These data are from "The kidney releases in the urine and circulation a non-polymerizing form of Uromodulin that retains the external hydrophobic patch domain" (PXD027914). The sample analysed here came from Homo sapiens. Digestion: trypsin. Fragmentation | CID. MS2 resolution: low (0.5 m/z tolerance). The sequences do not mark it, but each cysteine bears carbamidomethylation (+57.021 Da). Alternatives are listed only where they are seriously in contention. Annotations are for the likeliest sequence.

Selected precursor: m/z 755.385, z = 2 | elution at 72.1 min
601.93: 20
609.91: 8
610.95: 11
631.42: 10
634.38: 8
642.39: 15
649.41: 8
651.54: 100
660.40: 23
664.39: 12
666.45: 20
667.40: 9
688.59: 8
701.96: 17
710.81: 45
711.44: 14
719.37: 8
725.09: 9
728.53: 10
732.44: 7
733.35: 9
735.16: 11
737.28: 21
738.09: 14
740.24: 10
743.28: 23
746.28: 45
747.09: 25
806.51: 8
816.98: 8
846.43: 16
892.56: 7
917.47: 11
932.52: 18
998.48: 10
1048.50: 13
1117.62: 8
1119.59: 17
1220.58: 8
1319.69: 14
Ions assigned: 664.39 y7 | 1117.62 y11 | 846.43 b7 | 917.47 b8 +A | 1048.50 b9 +M | 1119.59 b10 +A | 1220.58 b11 +T | 610.95 b11++ | 1319.69 b12 +V | 660.40 b12++ | 710.81 b13++ +T | 651.54 b12-H2O++ | 719.37 a6 | 746.28 precursor-H2O++
Ranked matches:
* KYTPEQVAMATVTA (very strong)
Modified residues: none
Chemical formula: C66H108N16O22S
Theoretical neutral mass: 1508.7545 Da
Share of listed intensity explained: 50%
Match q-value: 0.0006
From protein: Fructose-bisphosphate aldolase B (ALDOB, P05062)
Peptide ends: one end was not made by the enzyme
Order not fixed by the main ion series: K1-T3, P4-V7